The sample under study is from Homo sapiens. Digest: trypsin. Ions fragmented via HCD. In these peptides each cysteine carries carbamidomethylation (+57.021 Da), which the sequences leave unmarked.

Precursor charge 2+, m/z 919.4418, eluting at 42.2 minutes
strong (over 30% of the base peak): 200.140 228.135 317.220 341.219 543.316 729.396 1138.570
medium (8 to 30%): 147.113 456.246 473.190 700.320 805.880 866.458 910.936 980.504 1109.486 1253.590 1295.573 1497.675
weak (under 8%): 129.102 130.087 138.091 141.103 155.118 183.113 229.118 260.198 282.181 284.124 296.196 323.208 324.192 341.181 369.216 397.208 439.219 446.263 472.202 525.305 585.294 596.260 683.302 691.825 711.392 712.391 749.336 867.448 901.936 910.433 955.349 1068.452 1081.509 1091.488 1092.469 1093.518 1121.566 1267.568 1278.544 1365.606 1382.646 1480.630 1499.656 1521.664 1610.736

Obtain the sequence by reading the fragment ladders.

Precursor m/z 919.4418, charge 2+, neutral mass 1836.869 Da.

y series, reading in from the C-terminus, initial value water plus a proton (19.018):
y1 147.113: +128.095 = K
y2 260.198: +113.085 = L/I
y3 317.220: +57.022 = G
y4 446.263: +129.043 = E
y5 543.316: +97.053 = P
y6 729.396: +186.080 = W
y7 866.458: +137.062 = H
y8 980.504: +114.046 = N
y10 1138.570: +158.066 = a mass that would fit A + S, or G + T
y11 1253.590: +115.020 = D
y12 1382.646: +129.056 = E
y13 1497.675: +115.029 = D
From the last y ion to the intact peptide (MH+): 340.20 = residues not identified by this step

b series from the N-terminal end, starting value H+ (1.007):
b2 228.135: +227.128 = a mass that would fit A + R, or L/I + N, or Q + V
b3 341.219: +113.084 = L/I
b4 456.246: +115.027 = D
b5 585.294: +129.048 = E
b6 700.320: +115.026 = D
b 1109.486: +409.166 = residues not identified by this step
b 1295.573: +186.087 = W
b 1521.664: +226.091 = a mass that would fit E + P
Delta mass, final b ion to full peptide (MH+ minus water): 298.20 = residues not identified by this step

That gives (227.128 Da)LDED(158.066 Da)NHWPEGLK; these steps do not settle the rest. Mass does not tell L from I, so L stands for either.

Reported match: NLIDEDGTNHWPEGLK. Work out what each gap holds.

The gap of 227.128 is NL, calculated 227.127.
The gap of 158.066 is GT, calculated 158.069.
Peptide mass: 1836.864 Da (calculated).

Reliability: 99%
Identified fragments:
| m/z | ion |
|---|---|
| 147.113 | y1 |
| 260.198 | y2 |
| 317.220 | y3 |
| 446.263 | y4 |
| 543.316 | y5 |
| 729.396 | y6 |
| 866.458 | y7 |
| 980.504 | y8 |
| 1138.570 | y10 |
| 1253.590 | y11 |
| 1382.646 | y12 |
| 691.825 | y12^2 |
| 1497.675 | y13 |
| 749.336 | y13^2 |
| 1610.736 | y14 |
| 805.880 | y14^2 |
| 228.135 | b2 |
| 341.219 | b3 |
| 456.246 | b4 |
| 585.294 | b5 |
| 700.320 | b6 |
| 1109.486 | b10 |
| 1295.573 | b11 |
| 1521.664 | b13 |
| 129.102 | y1-H2O |
| 130.087 | y1-NH3 |
| 525.305 | y5-H2O |
| 711.392 | y6-H2O |
| 1365.606 | y12-NH3 |
| 683.302 | y12-NH3^2 |
| 1480.630 | y13-NH3 |
| 323.208 | b3-H2O |
| 324.192 | b3-NH3 |
| 439.219 | b4-NH3 |
| 1091.488 | b10-H2O |
| 1092.469 | b10-NH3 |
| 1278.544 | b11-NH3 |
| 200.140 | a2 |
| 1267.568 | a11 |
| 910.433 | prec-H2O^2 |
| 910.936 | prec-NH3^2 |
| 229.118 | internal ID |
| 284.124 | internal PEG |
| 397.208 | internal PEGL |
| 473.190 | internal IDED |